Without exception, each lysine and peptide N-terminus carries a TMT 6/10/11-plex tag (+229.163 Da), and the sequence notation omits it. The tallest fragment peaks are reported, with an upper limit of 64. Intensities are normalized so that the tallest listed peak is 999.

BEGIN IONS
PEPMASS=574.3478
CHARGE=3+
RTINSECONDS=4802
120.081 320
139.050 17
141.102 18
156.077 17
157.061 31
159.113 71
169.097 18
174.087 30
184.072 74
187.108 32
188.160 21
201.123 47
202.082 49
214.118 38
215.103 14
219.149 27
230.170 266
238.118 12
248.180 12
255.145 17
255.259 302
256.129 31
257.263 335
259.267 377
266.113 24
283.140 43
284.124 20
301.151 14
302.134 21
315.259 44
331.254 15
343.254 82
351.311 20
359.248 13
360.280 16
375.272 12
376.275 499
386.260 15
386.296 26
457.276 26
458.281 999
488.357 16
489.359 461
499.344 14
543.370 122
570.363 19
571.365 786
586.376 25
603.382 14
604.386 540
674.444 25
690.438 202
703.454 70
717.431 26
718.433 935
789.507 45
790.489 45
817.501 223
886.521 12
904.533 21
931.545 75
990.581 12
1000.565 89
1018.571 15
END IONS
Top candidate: LDLFVNSVDLK
Confidence in the match: 0.50
Lower-ranked matches: LDIFVNSVDIK (prob. 0.50)
Observed mass: 1720.022 Da
Fragment ions (first sequence):
* 120.081 = immonium F
* 159.113 = int SV-CO
* 169.097 = int SV-H2O
* 174.087 = int NS-CO
* 184.072 = int NS-H2O
* 187.108 = int SV
* 202.082 = int NS
* 214.118 = int VN
* 215.103 = int VD
* 230.170 = tag ion
* 283.140 = int VNS-H2O
* 284.124 = int SVD-H2O
* 301.151 = int VNS
* 302.134 = int SVD
* 315.259 = a1
* 343.254 = b1
* 359.248 = y1-NH3
* 376.275 = y1
* 458.281 = b2
* 489.359 = y2
* 543.370 = a3
* 571.365 = b3
* 586.376 = y3-H2O
* 604.386 = y3
* 690.438 = a4
* 703.454 = y4
* 718.433 = b4
* 789.507 = a5
* 790.489 = y5
* 817.501 = b5
* 886.521 = y6-H2O
* 904.533 = y6
* 931.545 = b6
* 990.581 = a7
* 1000.565 = b7-H2O
* 1018.571 = b7

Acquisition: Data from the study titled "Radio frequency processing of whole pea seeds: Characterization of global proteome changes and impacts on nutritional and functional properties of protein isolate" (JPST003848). Sample source (organism): Lathyrus oleraceus subsp. oleraceus. The sample: material: seed protein isolate. Proteins were proteolysed with trypsin. Data acquired on Q Exactive.